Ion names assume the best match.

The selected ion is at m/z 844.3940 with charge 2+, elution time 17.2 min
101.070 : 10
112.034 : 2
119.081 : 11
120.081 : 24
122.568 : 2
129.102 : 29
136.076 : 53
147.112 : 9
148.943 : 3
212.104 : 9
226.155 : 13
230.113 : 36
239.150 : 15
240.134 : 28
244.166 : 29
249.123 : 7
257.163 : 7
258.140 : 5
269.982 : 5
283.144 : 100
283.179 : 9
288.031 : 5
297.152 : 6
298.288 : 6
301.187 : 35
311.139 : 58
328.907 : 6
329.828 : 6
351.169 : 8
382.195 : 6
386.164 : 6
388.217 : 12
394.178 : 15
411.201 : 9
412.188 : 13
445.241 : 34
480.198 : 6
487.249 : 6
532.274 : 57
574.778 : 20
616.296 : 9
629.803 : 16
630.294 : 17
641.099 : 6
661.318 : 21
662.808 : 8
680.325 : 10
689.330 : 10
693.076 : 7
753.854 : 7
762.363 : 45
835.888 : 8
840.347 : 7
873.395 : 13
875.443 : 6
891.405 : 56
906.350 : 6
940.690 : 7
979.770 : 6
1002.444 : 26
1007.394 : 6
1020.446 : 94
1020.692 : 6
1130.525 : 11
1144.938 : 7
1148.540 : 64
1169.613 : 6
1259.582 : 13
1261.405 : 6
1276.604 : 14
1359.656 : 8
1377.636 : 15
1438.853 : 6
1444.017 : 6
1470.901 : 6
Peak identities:
y1 +K: 147.11
y2 +P: 244.17
y3 +G: 301.19
y4 +S: 388.22
y5 +G: 445.24
y6 +S: 532.27
y7 +E: 661.32
y8 +T: 762.36
y9 +E: 891.41
y10 +E: 1020.45
y11 +K: 1148.54
y11 2+: 574.78
y12 +Q: 1276.60
y13 +T: 1377.64
y13 2+: 689.33
b2 +YF: 311.14
b3 +T: 412.19
y1-H2O: 129.10
y2-H2O: 226.16
y3-H2O: 283.18
y9-H2O: 873.40
y10-H2O: 1002.44
y11-H2O: 1130.53
y12-NH3: 1259.58
y12-H2O 2+: 629.80
y12-NH3 2+: 630.29
y13-H2O 2+: 680.33
y14-H2O 2+: 753.85
b3-H2O: 394.18
a2: 283.14
prec-NH3 2+: 835.89
int TQ-H2O: 212.10
int TQ: 230.11
int FT: 249.12
int QK: 257.16
int TQKE: 487.25
imm. Q: 101.07
imm. F: 120.08
imm. Y: 136.08
Best match: YFTQKEETESGSGPK
How sure: 99%
Modifications: none
Elemental formula: C73H110N18O28
Monoisotopic mass: 1686.7737 Da
Precursor mass error: -0.1 ppm

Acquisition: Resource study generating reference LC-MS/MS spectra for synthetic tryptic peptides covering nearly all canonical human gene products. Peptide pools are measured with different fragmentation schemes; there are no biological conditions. Sample details: run type: standard. Dissociation method: HCD. The sample consists of synthetic peptides.